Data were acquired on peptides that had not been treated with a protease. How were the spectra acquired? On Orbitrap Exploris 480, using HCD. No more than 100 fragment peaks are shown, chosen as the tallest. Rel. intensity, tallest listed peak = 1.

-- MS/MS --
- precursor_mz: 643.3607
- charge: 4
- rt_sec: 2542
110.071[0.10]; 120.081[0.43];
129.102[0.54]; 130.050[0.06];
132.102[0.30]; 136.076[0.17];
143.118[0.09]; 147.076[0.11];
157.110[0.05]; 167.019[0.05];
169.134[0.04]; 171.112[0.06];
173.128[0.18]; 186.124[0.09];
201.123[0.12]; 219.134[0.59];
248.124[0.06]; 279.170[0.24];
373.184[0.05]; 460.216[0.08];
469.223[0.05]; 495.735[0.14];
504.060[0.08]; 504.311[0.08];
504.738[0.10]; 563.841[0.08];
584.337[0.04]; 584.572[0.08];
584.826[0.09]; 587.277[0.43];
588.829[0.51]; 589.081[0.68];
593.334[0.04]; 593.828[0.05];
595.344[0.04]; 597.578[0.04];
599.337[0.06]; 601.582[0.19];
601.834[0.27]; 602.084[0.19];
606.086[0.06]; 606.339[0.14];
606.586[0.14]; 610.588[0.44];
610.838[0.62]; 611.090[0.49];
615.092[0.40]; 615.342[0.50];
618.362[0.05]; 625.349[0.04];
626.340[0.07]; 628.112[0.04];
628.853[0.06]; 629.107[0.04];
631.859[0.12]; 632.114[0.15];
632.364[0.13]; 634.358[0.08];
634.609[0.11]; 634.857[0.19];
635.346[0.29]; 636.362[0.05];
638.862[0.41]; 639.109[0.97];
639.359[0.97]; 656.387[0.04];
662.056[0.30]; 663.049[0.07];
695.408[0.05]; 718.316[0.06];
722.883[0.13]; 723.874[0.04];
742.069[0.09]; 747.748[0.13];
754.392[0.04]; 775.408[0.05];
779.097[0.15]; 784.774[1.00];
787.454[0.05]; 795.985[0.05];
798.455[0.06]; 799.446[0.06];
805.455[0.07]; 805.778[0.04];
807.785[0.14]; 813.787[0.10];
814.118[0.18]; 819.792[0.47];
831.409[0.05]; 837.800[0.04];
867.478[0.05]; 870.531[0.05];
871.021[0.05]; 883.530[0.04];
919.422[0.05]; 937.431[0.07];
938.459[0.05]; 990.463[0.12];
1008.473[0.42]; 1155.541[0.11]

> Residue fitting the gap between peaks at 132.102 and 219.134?
The residue mass of serine (S) is 87.032, which matches the gap of 87.032.

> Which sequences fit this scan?
RSEVDMLKIRSEFKRKYGKSL
Reliability: 99%
Alternatives: -

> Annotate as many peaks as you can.
132.102: y1
219.134: y2
695.408: y6
563.841: y9++
870.531: y14++
662.056: y16+++
805.455: y20+++
373.184: b3
587.277: b5
718.316: b6
831.409: b7
722.883: b12++
742.069: b18+++
784.774: b19+++
813.787: b20+++
201.123: y2-H2O
606.339: b10-NH3++
638.862: parent-H2O++++
639.109: parent-NH3++++
120.081: F immonium
136.076: Y immonium
639.359: parent-NH3++++ isotope
814.118: b20+++ isotope

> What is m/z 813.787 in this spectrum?
The peak at m/z 813.787 comes from b20+++, that is, the first 20 residues (RSEVDMLKIRSEFKRKYGKS), charge 3+.